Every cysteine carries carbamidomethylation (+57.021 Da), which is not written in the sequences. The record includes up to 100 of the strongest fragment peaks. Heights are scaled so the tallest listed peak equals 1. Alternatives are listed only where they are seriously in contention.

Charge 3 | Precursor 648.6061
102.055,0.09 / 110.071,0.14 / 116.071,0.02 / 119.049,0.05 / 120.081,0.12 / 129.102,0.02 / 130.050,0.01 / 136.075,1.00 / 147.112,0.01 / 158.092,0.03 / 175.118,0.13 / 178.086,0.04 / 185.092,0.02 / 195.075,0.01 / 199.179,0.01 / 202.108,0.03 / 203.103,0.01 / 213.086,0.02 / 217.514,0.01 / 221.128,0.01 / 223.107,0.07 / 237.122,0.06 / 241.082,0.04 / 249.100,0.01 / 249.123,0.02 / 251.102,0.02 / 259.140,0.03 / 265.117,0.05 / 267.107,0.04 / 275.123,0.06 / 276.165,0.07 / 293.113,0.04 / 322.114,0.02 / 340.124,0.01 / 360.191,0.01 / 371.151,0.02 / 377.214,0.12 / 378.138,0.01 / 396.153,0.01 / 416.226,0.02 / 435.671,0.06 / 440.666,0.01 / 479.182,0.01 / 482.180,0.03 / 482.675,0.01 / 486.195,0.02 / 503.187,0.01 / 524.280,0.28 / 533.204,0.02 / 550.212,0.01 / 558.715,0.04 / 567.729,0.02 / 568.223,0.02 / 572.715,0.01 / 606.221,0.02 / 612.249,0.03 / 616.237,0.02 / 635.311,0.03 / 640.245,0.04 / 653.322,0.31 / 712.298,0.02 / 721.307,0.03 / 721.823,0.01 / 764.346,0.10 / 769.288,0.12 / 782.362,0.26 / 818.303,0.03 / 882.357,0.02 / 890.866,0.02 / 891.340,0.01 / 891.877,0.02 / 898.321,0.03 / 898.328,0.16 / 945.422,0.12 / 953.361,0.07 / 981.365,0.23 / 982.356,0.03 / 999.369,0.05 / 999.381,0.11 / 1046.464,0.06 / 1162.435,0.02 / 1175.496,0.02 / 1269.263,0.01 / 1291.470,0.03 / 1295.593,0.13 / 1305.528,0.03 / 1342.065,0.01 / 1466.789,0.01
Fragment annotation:
175.118  y1 +R
276.165  y2 +T
377.214  y3 +T
524.280  y4 +F
653.322  y5 +E
782.362  y6 +E
945.422  y7 +Y
1046.464  y8 +T
721.307  y11^2 +HEE
890.866  y14^2 +SDH
251.102  b2 +YS
503.187  b4 +DH
640.245  b5 +H
769.288  b6 +E
898.328  b7 +E
999.381  b8 +T
1162.435  b9 +Y
1291.470  b10 +E
158.092  y1-NH3
259.140  y2-NH3
360.191  y3-NH3
635.311  y5-H2O
764.346  y6-H2O
712.298  y11-H2O^2
882.357  y14-NH3^2
440.666  b7-H2O^2
981.365  b8-H2O
572.715  b9-H2O^2
223.107  a2
612.249  a5
185.092  int. TT-H2O
203.103  int. TT
221.128  int. FT-CO
237.122  int. TY-CO
249.123  int. FT
265.117  int. TY
267.107  int. HE
275.123  int. HH
293.113  int. YE
322.114  int. SDH-H2O
340.124  int. SDH
533.204  int. HHEE
102.055  E immonium
110.071  H immonium
120.081  F immonium
136.075  Y immonium
Proposed peptide: YSDHHEETYEEFTTR - 0.99
Chemical formula: C84H114N22O32
Error: -0.2 ppm
Explained intensity: 79%
Bond coverage: 13 of 14
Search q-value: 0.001
From protein: Cytochrome c oxidase subunit 6, mitochondrial (DASC09_018970, A0AAV5QIE4)
Cleavage: one end was not made by the enzyme

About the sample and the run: The sample derives from Saccharomycopsis capsularis. The sample: strain: NRRL Y-17639; genotype: wild type; material: cells; medium: YPD agar; time: vegetative growth, 3 days. The sample was digested using trypsin. Mass spectrometer: Q Exactive. Fragments with a clear isotope pattern were recalculated as singly charged ions.